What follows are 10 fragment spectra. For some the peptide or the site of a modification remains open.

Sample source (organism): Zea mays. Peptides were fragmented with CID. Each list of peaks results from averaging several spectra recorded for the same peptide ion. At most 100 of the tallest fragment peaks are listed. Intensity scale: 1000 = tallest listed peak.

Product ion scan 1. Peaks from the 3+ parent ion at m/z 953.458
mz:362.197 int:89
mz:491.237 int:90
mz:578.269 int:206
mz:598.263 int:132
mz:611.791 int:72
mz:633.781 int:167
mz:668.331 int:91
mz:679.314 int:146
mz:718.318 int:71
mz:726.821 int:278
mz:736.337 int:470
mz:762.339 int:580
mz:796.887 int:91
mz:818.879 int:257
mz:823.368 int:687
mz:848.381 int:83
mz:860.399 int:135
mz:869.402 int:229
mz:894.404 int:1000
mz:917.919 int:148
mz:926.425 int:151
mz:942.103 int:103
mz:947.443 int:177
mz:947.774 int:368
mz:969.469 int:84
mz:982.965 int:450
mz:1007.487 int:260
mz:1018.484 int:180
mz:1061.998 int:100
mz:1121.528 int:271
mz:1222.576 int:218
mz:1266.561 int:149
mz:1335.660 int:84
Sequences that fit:
  EDHPQLQFEAAWALTNIASGTSENTK [99%]
Fragment annotation: {"y3": 362.197, "y4": 491.237, "y5": 578.269, "y6": 679.314, "y7": 736.337, "y8": 823.368, "y9": 894.404, "y10": 1007.487, "y11": 1121.528, "y12": 1222.576, "y12(2+)": 611.791, "y13": 1335.660, "y13(2+)": 668.331, "y15(2+)": 796.887, "b7": 848.381, "b10(2+)": 598.263, "b11": 1266.561, "b11(2+)": 633.781, "b12(2+)": 726.821, "b13(2+)": 762.339, "b14(2+)": 818.879, "b15(2+)": 869.402, "b16(2+)": 926.425, "b17(2+)": 982.965, "b18(2+)": 1018.484, "b19(2+)": 1061.998, "b15-H2O(2+)": 860.399, "b16-NH3(2+)": 917.919, "precursor-H2O(3+)": 947.443, "precursor-NH3(3+)": 947.774}

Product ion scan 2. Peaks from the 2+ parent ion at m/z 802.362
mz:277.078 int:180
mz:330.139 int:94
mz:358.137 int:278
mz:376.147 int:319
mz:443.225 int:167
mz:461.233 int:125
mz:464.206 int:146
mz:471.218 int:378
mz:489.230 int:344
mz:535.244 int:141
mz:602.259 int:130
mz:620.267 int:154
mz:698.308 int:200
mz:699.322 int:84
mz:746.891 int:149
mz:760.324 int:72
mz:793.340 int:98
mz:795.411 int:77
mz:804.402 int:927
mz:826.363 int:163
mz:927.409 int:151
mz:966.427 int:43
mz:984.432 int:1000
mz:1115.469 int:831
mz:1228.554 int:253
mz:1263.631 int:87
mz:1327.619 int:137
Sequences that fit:
  EM(ox)VIMGTQYAGEMK [99%]
Fragment annotation: {"y4": 464.206, "y5": 535.244, "y6": 698.308, "y7": 826.363, "y8": 927.409, "y9": 984.432, "y10": 1115.469, "y11": 1228.554, "y12": 1327.619, "b2": 277.078, "b3": 376.147, "b4": 489.230, "b5": 620.267, "y9-H2O": 966.427, "b3-H2O": 358.137, "b4-H2O": 471.218, "b5-H2O": 602.259, "b7-H2O": 760.324, "a4": 461.233, "precursor-H2O(2+)": 793.340, "y6 M+1": 699.322}

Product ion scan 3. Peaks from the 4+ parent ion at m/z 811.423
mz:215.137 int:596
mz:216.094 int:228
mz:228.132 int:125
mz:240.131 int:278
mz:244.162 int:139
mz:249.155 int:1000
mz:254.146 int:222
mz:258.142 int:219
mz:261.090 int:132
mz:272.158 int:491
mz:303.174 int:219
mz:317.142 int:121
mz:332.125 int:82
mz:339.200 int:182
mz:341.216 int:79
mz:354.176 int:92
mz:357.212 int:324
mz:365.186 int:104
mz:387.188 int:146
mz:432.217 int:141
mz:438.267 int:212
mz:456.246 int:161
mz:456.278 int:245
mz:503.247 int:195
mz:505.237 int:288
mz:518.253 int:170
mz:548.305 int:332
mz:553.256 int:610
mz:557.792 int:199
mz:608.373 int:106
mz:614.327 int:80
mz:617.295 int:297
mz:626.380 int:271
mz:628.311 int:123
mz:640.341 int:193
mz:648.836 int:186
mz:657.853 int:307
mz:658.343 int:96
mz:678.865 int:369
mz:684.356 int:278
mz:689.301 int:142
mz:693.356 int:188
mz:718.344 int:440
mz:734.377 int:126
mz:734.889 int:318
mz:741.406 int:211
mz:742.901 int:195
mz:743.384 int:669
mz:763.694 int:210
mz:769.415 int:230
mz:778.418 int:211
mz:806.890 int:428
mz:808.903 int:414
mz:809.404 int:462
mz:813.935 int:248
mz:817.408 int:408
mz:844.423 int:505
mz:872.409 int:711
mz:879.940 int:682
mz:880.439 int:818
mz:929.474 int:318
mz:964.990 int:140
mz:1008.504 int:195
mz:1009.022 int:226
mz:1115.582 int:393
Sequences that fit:
  EKVVGIDLGTTNSAVAAMEGGKPTVVTNAEGAR [99%]
Fragment annotation: {"y3": 303.174, "y4": 432.217, "y5": 503.247, "y6": 617.295, "y7": 718.344, "y8": 817.408, "y11(2+)": 557.792, "y14(2+)": 678.865, "y15(2+)": 743.384, "y16(2+)": 808.903, "y17(2+)": 844.423, "y18(2+)": 879.940, "y19(2+)": 929.474, "y20(2+)": 964.990, "y21(2+)": 1008.504, "b2": 258.142, "b3": 357.212, "b4": 456.278, "b6": 626.380, "b7": 741.406, "b12(2+)": 614.327, "b13(2+)": 657.853, "b14(2+)": 693.356, "b15(2+)": 742.901, "b16(2+)": 778.418, "b17(2+)": 813.935, "b2-H2O": 240.131, "b3-H2O": 339.200, "b4-H2O": 438.267, "b6-H2O": 608.373, "b11-H2O(2+)": 548.305, "b13-H2O(2+)": 648.836, "b14-H2O(2+)": 684.356, "b15-NH3(2+)": 734.377, "b16-H2O(2+)": 769.415, "internal-TN": 216.094, "internal-LGT-H2O": 254.146, "internal-ME": 261.090, "internal-LGT": 272.158, "internal-TTN": 317.142, "internal-AME": 332.125, "internal-DLGT": 387.188, "y16(2+) M+1": 809.404, "y18(2+) M+1": 880.439, "y21(2+) M+1": 1009.022}

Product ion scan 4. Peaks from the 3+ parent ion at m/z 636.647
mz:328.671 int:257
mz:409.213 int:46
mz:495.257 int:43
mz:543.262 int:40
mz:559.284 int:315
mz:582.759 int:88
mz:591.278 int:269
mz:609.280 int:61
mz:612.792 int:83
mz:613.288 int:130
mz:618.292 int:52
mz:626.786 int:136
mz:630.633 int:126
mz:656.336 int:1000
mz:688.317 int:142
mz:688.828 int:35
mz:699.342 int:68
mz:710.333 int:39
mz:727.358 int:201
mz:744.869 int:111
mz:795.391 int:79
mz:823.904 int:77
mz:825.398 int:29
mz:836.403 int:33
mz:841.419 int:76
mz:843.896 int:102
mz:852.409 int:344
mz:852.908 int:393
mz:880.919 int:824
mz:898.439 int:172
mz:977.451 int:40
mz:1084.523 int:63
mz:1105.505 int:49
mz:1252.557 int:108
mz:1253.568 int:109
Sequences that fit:
  FGGGTLGHPWGNAPGAAANR [99%]
Fragment annotation: {"y6": 559.284, "y7": 656.336, "y7(2+)": 328.671, "y9": 841.419, "y10": 898.439, "y11": 1084.523, "y14(2+)": 688.317, "y15(2+)": 744.869, "y16(2+)": 795.391, "y17(2+)": 823.904, "y18(2+)": 852.409, "y19(2+)": 880.919, "b8": 727.358, "b12(2+)": 591.278, "b13": 1252.557, "b13(2+)": 626.786, "y8-NH3": 710.333, "y18-NH3(2+)": 843.896, "b12-NH3(2+)": 582.759, "b13-NH3(2+)": 618.292, "a8": 699.342, "precursor-H2O(3+)": 630.633, "internal-TLGH": 409.213, "y14(2+) M+1": 688.828, "y18(2+) M+1": 852.908, "b13 M+1": 1253.568}

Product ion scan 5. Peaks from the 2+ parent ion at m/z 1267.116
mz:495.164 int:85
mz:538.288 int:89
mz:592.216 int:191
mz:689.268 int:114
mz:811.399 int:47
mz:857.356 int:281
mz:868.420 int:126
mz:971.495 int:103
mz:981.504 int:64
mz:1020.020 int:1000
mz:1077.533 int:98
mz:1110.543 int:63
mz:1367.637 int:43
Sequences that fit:
  DYTDPPPAPLVDAAELGSWSLYR [99%]
Fragment annotation: {"y4": 538.288, "y6": 811.399, "y7": 868.420, "y8": 981.504, "y9": 1110.543, "y12": 1367.637, "y18(2+)": 971.495, "y19(2+)": 1020.020, "y20(2+)": 1077.533, "b4": 495.164, "b5": 592.216, "b6": 689.268, "b8": 857.356}

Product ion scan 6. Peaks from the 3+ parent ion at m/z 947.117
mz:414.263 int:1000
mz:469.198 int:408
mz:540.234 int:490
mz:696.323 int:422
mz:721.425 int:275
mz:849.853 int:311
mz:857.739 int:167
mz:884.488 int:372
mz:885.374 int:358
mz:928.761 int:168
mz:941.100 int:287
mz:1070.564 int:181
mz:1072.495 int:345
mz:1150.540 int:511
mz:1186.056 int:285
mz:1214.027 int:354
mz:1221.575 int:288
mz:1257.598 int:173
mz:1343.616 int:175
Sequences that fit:
  GPN(deam)GAAAGVGAQHSQC(cam)YAAWYAHVPGLK [90%]
Fragment annotation: {"y4": 414.263, "y7": 721.425, "y8": 884.488, "y9": 1070.564, "y19(2+)": 1072.495, "y21(2+)": 1150.540, "y22(2+)": 1186.056, "y23(2+)": 1221.575, "b6": 469.198, "b7": 540.234, "b9": 696.323, "b18(2+)": 849.853, "b19(2+)": 885.374, "precursor-H2O(3+)": 941.100}

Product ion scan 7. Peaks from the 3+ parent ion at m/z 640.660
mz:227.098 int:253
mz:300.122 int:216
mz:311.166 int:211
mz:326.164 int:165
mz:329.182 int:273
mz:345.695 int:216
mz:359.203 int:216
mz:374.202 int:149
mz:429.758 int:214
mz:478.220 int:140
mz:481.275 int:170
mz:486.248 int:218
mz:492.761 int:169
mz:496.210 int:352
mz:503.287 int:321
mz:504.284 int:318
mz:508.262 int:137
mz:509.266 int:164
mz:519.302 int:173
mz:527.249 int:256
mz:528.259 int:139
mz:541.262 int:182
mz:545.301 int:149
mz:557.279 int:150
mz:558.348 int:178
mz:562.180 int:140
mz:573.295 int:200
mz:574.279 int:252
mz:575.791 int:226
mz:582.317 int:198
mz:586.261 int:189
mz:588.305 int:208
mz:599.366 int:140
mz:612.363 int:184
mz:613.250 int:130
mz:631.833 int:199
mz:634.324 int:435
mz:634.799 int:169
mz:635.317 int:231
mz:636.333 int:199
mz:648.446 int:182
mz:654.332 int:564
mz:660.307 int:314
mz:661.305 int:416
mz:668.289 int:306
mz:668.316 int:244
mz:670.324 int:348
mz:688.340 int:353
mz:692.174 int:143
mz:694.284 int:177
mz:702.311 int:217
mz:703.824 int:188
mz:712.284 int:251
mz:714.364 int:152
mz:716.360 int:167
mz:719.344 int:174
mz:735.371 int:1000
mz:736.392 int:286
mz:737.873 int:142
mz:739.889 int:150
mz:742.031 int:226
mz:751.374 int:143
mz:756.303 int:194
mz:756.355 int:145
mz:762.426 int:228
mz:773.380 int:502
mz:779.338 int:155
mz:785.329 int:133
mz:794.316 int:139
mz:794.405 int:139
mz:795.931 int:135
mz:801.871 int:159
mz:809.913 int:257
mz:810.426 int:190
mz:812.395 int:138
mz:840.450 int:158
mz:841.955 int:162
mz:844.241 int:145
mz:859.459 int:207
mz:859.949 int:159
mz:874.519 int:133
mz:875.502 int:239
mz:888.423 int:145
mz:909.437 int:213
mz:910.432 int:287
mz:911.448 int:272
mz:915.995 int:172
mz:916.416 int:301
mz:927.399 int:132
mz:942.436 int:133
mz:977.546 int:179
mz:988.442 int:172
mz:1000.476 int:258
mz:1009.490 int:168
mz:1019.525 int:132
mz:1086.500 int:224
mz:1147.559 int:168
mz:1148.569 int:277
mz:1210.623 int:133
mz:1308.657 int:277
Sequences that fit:
  GGGGAFNVIPESVTMGGTLR [90%]
Fragment annotation: {"y5": 503.287, "y6": 634.324, "y7": 735.371, "y11": 1147.559, "y11(2+)": 574.279, "b5": 300.122, "b8": 660.307, "b9": 773.380, "b12": 1086.500, "b9-NH3": 756.355, "y6 M+1": 635.317}

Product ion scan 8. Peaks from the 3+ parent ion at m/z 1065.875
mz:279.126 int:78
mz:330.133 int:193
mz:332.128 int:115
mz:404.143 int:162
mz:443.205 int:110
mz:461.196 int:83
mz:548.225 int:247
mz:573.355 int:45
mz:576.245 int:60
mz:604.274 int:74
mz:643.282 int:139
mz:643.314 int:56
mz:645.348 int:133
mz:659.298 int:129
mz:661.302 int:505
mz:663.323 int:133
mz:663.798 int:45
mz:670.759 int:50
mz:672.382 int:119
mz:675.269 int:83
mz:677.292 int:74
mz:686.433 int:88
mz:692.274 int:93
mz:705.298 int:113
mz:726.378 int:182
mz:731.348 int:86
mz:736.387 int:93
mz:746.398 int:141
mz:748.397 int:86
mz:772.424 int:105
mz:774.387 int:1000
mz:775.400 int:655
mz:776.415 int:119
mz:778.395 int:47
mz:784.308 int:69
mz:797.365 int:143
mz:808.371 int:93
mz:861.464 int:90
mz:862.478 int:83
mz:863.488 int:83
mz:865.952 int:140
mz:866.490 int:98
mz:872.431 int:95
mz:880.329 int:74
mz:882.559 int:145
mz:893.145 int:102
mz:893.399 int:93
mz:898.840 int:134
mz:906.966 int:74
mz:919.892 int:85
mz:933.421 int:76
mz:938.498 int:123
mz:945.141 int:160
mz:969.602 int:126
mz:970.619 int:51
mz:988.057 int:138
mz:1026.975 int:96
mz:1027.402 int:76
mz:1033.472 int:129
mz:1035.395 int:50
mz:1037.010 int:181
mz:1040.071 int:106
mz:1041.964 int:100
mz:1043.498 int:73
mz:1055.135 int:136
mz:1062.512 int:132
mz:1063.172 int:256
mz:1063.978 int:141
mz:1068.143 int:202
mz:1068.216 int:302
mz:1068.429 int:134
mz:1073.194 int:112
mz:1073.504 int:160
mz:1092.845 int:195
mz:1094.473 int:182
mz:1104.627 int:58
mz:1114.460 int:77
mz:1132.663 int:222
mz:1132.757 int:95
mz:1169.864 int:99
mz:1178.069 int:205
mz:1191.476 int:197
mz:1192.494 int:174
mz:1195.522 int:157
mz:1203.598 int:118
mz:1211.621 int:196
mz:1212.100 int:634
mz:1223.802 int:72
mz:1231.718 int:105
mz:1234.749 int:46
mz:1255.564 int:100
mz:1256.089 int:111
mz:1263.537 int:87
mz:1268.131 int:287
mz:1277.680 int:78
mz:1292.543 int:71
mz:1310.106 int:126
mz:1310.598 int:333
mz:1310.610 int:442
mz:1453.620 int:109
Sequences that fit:
  EEAIAFIPEYSSQQDQQVYSPVILELAK [90%]
Fragment annotation: {"y5": 573.355, "y6": 686.433, "y8": 882.559, "y9": 969.602, "y10": 1132.663, "y11": 1231.718, "y15(2+)": 865.952, "y21(2+)": 1211.621, "y22(2+)": 1268.131, "b3": 330.133, "b4": 443.205, "b6": 661.302, "b7": 774.387, "b6-H2O": 643.314, "a7": 746.398, "internal-PEYSSQ": 692.274, "b7 M+1": 775.400, "b7 M+2": 776.415, "y9 M+1": 970.619}

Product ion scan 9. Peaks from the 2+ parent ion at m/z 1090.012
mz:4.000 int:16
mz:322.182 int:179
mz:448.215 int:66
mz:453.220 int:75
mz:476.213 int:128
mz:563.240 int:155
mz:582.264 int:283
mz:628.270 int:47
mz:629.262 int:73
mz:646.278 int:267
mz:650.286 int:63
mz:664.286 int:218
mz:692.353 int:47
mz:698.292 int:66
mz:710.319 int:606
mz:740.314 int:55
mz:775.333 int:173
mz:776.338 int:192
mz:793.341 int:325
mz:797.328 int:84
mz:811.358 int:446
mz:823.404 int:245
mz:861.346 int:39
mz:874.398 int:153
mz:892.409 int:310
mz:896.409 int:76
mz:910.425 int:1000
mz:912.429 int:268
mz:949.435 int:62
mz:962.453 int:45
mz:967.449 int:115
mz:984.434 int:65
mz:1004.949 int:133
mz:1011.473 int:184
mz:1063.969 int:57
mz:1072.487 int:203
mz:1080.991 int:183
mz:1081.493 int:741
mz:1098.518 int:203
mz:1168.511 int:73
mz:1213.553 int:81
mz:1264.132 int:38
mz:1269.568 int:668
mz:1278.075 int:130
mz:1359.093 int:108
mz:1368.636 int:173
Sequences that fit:
  GLSMSSTFVGNSTSIQEMFR [50%]
  GLSM(ox)ASTFVGNSTSIQEMFR [40%]
Fragment annotation (first sequence): {"y2": 322.182, "y3": 453.220, "y4": 582.264, "y5": 710.319, "y6": 823.404, "y8": 1011.473, "y9": 1098.518, "y12": 1368.636, "y18(2+)": 1004.949, "b5": 476.213, "b6": 563.240, "b7": 664.286, "b8": 811.358, "b9": 910.425, "b10": 967.449, "b11": 1081.493, "b12": 1168.511, "b13": 1269.568, "b7-H2O": 646.278, "b8-H2O": 793.341, "b9-H2O": 892.409, "b10-H2O": 949.435, "a5": 448.215, "precursor-H2O(2+)": 1080.991}

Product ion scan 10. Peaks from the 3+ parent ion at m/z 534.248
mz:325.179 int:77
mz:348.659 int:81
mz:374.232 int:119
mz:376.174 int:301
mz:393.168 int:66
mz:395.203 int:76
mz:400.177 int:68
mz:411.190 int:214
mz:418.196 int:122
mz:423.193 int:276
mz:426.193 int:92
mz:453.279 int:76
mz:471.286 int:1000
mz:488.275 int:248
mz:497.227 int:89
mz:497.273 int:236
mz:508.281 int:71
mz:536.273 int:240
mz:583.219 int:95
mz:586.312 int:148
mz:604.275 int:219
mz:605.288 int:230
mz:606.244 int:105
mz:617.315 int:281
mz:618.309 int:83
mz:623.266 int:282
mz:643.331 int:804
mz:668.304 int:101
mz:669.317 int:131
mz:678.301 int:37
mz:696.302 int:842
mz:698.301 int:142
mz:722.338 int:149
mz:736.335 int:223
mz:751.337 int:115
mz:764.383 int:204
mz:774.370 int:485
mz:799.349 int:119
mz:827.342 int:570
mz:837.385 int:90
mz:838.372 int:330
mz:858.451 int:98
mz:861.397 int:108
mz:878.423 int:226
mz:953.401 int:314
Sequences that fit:
  GDLHIC(cam)MMGDPGVAK [99%]
Fragment annotation: {"y4": 374.232, "y5": 471.286, "y6": 586.312, "y7": 643.331, "y8": 774.370, "b4": 423.193, "b5": 536.273, "b6": 696.302, "b6(2+)": 348.659, "b7": 827.342, "b6-H2O": 678.301, "a4": 395.203, "a5": 508.281, "a6": 668.304, "a7": 799.349, "internal-PGVA": 325.179}